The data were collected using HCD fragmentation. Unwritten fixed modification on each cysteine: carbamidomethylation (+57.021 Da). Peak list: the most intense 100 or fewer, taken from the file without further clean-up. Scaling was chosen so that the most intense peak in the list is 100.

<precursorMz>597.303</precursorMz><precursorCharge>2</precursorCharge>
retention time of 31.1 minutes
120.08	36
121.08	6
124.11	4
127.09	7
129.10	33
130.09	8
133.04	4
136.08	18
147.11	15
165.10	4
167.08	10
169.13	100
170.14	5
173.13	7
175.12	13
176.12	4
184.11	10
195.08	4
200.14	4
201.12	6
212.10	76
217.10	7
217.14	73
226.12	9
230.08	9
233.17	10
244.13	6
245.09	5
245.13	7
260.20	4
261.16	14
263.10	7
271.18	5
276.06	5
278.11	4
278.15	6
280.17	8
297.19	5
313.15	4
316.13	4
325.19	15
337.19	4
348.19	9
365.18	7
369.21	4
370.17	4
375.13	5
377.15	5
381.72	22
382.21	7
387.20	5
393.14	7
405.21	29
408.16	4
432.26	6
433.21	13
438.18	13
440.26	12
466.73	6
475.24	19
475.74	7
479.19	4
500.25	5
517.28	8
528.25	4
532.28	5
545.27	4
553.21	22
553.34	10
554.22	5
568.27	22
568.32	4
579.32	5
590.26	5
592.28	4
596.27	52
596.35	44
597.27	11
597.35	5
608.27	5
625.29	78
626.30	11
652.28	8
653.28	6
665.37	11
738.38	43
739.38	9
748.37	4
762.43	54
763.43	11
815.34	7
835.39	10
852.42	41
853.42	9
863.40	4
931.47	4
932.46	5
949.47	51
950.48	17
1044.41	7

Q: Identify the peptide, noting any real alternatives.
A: LMPNIGYGSNK
Confidence: 99%

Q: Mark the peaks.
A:
y1-H2O	129.10
y1-NH3	130.09
immonium Y	136.08
y1	147.11
a2	217.14
y2-NH3	244.13
b2	245.13
y2	261.16
internal GYG	278.11
y6++	313.15
internal PNI	325.19
y3	348.19
internal PNIG	382.21
y4-H2O	387.20
y4	405.21
y9-NH3++	466.73
y9++	475.24
y9++ isotope	475.74
internal PNIGY	545.27
y5	568.27
y6-NH3	608.27
y6	625.29
y6 isotope	626.30
y7	738.38
y7 isotope	739.38
y8-NH3	835.39
y8	852.42
y8 isotope	853.42
y9	949.47
y9 isotope	950.48

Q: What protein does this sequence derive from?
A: Large ribosomal subunit protein eL32 (RPL32, P62910), residues 54 to 64.

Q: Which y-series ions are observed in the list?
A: y1, y2, y3, y4, y5, y6, y7, y8 and y9.